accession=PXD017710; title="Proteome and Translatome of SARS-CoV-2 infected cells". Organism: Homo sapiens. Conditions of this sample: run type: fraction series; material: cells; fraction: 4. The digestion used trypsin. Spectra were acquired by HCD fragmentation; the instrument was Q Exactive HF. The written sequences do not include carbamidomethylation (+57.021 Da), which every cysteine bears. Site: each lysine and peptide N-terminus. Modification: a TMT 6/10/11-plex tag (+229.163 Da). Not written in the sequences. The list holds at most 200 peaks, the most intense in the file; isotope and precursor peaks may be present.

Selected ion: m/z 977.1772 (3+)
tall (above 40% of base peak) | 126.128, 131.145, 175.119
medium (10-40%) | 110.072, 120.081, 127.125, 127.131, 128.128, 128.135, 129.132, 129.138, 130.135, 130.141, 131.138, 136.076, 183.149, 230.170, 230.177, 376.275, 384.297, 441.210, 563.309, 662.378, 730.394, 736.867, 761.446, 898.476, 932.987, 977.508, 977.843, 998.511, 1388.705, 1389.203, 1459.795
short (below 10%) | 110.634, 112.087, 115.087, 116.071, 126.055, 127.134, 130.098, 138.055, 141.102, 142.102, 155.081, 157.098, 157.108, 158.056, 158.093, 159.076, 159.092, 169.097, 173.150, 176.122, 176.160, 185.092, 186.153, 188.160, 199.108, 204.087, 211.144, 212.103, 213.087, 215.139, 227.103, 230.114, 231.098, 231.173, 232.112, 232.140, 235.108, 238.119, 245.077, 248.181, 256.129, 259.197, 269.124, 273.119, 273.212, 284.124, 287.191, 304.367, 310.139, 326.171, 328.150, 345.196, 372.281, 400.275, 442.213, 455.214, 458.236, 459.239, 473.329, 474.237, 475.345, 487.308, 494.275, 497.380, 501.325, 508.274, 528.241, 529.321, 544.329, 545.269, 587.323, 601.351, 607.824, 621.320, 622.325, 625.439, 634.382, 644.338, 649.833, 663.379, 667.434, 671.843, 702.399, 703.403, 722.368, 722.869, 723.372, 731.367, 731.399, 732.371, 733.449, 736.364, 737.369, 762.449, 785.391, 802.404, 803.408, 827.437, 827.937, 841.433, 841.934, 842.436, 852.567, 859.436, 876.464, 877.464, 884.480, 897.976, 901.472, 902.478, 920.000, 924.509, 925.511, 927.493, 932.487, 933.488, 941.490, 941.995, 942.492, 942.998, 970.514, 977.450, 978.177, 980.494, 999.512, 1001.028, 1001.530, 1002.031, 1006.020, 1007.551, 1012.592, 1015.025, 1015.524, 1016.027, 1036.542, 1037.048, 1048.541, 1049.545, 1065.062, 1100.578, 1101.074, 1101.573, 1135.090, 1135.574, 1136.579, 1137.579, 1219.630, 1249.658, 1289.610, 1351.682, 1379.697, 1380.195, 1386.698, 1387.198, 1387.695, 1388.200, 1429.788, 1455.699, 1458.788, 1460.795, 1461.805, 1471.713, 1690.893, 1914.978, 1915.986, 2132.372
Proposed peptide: GLSGGEERPETEPLLSFVASVSPADR
Est. probability: 99%
Alternatives: none
PTMs: only the fixed ones | Chemical formula: C124[13C]4H206N33[15N]O44 | Mass error: +2.3 ppm | Explained intensity: 59% | Bond coverage: 21 of 25 | From protein: Speckle targeted PIP5K1A-regulated poly(A) polymerase (TUT1, Q9H6E5) | Position in protein: 816-841 | Neutral mass: 2928.510 Da | Order not shown by the fragments: P9-E10, P13-L14, P23-D25
Peaks accounted for: 126.128 is reporter | 131.145 is reporter | 175.119 is y1 | 230.170 is intact tag | 127.131 is reporter | 130.135 is reporter | 129.138 is reporter | 129.132 is reporter | 128.128 is reporter | 127.125 is reporter | 130.141 is reporter | 128.135 is reporter | 131.138 is reporter | 898.476 is b15(2+) M+1 | 1459.795 is y14 M+1 | 120.081 is imm(F) | 998.511 is b8-NH3 | 730.394 is b6 | 736.867 is b12(2+) M+1 | 441.210 is y4-NH3 | 1015.524 is b17(2+) M+1 | 1458.788 is y14 | 1135.574 is y11 | 400.275 is b2 | 287.191 is b1 | 284.124 is internal-PAD | 841.934 is b14(2+) M+1 | 941.995 is b16(2+) M+1 | 897.976 is b15(2+) | 1136.579 is y11 M+1 | 802.404 is y8 | 736.364 is b12(2+) | 458.236 is y4 | 841.433 is b14(2+) | 859.436 is b7 | 601.351 is b5 | 1460.795 is y14 M+2 | 999.512 is b8-NH3 M+1 | 941.490 is b16(2+) | 731.367 is y7 | 901.472 is y9 | 487.308 is b3 | 842.436 is b14(2+) M+2 | 932.487 is b16-H2O(2+) | 158.093 is y1-NH3 | 942.492 is b16(2+) M+2 | 1048.541 is y10 | 1915.986 is y18 M+1 | 1016.027 is b17(2+) M+2 | 544.329 is b4 | 231.173 is intact tag M+1 | 310.139 is internal-PET-H2O | 176.122 is y1 M+1 | 256.129 is internal-SPA | 702.399 is a6 | 545.269 is y5 | 1015.025 is b17(2+) | 732.371 is y7 M+1 | 112.087 is imm(R-NH3) | 902.478 is y9 M+1 | 803.408 is y8 M+1 | 731.399 is b6 M+1 | 372.281 is a2 | 1049.545 is y10 M+1 | 1137.579 is y11 M+2 | 328.150 is internal-PET | 259.197 is a1 | 621.320 is b10(2+) | 644.338 is y6 | 703.403 is a6 M+1 | 459.239 is y4 M+1 | 442.213 is y4-NH3 M+1 | 1461.805 is y14 M+3 | 737.369 is b12(2+) M+2 | 508.274 is b8(2+) | 157.108 is y1-H2O | 238.119 is internal-SPA-H2O | 127.134 is reporter | 1914.978 is y18 | 942.998 is b16(2+) M+3 | 1006.020 is b17-H2O(2+) | 1135.090 is b20-NH3(2+) | 1471.713 is b12 | 528.241 is y5-NH3 | 671.843 is b11(2+) | 273.119 is y2-NH3